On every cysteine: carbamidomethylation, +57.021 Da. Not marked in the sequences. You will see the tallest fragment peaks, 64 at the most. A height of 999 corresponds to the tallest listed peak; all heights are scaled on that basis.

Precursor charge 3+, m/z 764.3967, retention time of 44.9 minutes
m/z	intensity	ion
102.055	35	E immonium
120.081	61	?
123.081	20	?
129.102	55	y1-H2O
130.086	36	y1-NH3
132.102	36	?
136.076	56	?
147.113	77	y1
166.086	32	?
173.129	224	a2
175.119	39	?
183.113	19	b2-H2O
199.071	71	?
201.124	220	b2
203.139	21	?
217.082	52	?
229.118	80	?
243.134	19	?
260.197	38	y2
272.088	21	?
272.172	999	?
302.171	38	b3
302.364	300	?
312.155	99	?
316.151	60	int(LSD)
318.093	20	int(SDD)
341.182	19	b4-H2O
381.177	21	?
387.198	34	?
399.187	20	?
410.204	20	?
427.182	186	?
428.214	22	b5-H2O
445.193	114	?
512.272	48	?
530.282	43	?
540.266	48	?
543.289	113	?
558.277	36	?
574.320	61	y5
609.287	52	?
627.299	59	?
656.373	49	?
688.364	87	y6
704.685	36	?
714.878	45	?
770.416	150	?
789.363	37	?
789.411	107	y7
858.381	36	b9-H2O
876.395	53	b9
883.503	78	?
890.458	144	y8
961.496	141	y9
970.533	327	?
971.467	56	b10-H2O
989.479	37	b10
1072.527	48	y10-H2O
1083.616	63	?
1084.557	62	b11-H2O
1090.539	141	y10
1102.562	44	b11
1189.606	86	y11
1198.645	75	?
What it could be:
1) SLTGSLSDDILVEATTNGQEIK (prob. 99%)
Modifications: none
Molecular formula: C96H163N25O39
Calculated mass: 2290.1540 Da
Backbone bonds with an ion: 13 of 21
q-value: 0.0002
Measured neutral mass: 2290.168 Da
Order taken from the database: S1-L2, G4-D9, G18-E20

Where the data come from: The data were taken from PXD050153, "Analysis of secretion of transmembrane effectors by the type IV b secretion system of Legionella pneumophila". The sample originates from Legionella pneumophila. The study asks how transmembrane-domain effectors of Legionella pneumophila are secreted by the type IVb (Dot/Icm) secretion system. Bacterial crude membranes were separated on a sucrose density gradient into 12 fractions, and fractions were analysed by in-gel digestion and LC-MS/MS to profile effector localisation. Some inner membrane samples were urea-extracted before analysis. Enzymatic digestion was performed using trypsin. Instrument and fragmentation method: Q Exactive, HCD.